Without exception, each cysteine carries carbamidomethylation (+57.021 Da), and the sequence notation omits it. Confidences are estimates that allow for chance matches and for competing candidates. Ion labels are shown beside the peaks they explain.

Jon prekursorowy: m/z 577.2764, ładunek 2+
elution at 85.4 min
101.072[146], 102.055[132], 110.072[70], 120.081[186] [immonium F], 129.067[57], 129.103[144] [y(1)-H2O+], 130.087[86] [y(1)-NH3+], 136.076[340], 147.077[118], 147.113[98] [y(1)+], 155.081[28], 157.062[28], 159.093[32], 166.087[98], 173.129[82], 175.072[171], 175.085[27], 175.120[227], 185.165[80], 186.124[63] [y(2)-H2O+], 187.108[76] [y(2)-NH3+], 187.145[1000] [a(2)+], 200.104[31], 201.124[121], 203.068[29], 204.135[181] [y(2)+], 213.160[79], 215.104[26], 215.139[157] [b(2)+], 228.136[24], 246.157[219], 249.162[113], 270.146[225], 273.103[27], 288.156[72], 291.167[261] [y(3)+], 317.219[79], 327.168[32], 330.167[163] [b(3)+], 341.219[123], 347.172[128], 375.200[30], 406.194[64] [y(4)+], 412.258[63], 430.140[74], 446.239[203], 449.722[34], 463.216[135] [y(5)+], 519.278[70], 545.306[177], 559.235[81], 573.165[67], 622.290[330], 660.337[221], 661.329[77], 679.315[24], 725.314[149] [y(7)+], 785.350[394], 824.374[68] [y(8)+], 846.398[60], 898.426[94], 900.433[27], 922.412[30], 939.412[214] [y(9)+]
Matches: {"TIDVFDGN[Deamidated]SGK": 0.99}
Modified residues: deamidation on N8 | Elemental formula: C49H76N12O20 | Monoisotopic mass: 1152.5299 Da | Precursor mass error: +7.2 ppm | Protein match: DNA damage-binding protein 2 (DDB2, Q92466) | Location: 371-381 | Neutral mass: 1152.538 Da

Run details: Source organism: Homo sapiens. Sample details: method: Q Exactive, LC-MS/MS. Digestion enzyme: trypsin. Fragmentation used: HCD.